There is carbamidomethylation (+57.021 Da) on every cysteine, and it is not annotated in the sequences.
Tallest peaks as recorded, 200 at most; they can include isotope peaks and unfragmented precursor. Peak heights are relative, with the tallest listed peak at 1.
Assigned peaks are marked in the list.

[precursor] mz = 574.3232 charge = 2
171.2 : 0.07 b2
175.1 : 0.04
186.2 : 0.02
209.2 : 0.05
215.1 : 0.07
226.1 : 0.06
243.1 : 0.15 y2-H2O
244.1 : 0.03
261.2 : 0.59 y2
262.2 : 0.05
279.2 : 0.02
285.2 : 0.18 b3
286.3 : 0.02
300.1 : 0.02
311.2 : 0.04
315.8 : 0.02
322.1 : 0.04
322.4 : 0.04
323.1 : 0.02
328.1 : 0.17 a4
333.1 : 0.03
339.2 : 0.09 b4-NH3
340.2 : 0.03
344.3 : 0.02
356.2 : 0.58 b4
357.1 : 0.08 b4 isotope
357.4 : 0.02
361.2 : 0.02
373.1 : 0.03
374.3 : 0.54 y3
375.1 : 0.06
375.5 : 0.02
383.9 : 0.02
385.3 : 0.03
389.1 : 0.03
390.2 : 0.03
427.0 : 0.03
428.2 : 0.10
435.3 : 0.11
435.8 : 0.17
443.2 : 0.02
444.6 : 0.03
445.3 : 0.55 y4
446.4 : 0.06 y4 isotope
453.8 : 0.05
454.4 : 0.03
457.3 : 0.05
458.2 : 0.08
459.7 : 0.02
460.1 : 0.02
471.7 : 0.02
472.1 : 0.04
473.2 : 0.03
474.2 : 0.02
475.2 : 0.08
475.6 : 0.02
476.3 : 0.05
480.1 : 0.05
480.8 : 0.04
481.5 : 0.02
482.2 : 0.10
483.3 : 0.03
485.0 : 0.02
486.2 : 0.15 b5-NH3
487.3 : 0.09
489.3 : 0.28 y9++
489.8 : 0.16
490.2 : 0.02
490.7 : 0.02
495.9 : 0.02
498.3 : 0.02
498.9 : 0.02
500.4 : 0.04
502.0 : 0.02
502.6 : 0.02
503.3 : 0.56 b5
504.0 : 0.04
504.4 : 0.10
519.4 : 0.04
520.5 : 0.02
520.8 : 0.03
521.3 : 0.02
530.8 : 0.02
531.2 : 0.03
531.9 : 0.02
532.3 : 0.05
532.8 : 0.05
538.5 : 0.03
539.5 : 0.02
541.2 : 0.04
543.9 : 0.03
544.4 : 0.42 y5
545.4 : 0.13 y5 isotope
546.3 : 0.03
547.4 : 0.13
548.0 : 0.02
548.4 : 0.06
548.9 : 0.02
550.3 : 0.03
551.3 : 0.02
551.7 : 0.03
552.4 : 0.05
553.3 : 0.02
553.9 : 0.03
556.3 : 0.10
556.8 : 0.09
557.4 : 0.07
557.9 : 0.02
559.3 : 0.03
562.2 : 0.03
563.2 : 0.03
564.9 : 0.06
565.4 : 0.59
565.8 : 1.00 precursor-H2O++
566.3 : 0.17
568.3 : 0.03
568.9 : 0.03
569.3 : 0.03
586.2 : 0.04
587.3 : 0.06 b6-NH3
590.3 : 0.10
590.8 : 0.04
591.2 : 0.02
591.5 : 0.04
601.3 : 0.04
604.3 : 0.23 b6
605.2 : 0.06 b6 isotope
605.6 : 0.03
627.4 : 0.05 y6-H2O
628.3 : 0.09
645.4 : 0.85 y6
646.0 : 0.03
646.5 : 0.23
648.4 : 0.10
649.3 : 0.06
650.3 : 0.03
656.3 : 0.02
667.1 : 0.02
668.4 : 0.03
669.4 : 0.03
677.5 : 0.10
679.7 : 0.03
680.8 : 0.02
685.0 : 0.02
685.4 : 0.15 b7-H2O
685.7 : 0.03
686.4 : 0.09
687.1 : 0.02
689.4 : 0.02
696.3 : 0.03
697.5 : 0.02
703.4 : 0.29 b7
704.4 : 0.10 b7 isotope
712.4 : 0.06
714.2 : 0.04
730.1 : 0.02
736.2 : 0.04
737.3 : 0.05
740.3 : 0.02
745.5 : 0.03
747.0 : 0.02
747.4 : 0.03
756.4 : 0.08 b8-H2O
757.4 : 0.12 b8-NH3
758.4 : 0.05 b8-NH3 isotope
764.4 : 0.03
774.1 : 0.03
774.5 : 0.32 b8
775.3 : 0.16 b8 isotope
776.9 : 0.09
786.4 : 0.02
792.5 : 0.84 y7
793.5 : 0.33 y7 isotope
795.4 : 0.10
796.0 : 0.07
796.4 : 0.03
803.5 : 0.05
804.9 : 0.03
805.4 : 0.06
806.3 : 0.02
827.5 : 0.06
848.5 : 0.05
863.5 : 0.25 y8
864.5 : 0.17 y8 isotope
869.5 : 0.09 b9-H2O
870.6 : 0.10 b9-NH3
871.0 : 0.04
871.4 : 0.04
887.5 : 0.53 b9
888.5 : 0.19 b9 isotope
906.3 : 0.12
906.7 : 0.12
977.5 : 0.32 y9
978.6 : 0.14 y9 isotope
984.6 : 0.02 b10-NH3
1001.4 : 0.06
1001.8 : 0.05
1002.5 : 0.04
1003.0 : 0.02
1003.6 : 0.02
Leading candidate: GLNAFTVAINK (confidence 0.99)
Molecular formula: C52H86N14O15
Precursor error: -6.8 ppm
Bond coverage: 8 of 10
Taxon: Prymnesium parvum
Measured neutral mass: 1146.632 Da
Residues whose order the peaks leave open: G1-L2, N10-K11

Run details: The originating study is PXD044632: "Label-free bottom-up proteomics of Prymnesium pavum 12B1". Organism of origin: Prymnesium parvum. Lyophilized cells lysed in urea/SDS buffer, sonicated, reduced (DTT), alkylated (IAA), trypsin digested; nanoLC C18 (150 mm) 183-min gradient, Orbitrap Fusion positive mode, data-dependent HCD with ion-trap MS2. Sample details: strain: 12B1; material: lyophilized cell pellet; extract: tryptic peptides (urea/SDS lysate). The protease here was trypsin. Instrument = Orbitrap Fusion; fragmentation = CID. The fragment scans are low resolution (about ±0.5 m/z).